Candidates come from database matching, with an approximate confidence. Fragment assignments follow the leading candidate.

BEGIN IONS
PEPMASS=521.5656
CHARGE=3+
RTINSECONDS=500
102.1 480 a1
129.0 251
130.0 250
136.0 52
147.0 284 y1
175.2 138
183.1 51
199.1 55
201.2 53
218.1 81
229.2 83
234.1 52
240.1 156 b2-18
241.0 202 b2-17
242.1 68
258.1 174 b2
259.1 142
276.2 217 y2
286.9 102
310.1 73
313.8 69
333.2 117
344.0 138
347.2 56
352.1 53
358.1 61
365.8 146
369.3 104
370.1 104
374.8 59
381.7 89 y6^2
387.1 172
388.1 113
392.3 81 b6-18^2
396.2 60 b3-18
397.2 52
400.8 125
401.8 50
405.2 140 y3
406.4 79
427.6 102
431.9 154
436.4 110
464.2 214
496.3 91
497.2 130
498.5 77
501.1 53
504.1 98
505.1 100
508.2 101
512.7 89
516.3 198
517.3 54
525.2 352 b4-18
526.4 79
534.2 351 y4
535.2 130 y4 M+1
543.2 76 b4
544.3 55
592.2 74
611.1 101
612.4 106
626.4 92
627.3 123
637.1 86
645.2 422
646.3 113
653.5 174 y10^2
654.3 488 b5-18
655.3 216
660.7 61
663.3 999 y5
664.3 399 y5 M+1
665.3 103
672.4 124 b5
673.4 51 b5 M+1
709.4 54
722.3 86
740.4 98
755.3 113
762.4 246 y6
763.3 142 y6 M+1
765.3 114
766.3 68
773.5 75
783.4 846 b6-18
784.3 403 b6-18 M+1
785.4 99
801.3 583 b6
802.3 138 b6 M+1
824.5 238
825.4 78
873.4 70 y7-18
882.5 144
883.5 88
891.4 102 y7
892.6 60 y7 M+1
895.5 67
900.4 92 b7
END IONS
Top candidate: EQREEEVEEEEK (confident)
Modifications: none
Molecular formula: C62H99N17O30
Calculated mass: 1561.6744 Da
Precursor error: +0.4 ppm
Protein: HIRA-interacting protein 3 (HIRIP3, Q9BW71)
Residues whose order the peaks leave open: E1-Q2, R3-E4

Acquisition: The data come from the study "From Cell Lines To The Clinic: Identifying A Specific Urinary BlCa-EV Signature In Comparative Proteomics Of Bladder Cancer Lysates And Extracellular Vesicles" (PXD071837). Biological source: Homo sapiens. Proteolysis was carried out with trypsin. Instrument = Orbitrap Eclipse; fragmentation = HCD. Expect fragment mass errors of up to 0.5 m/z.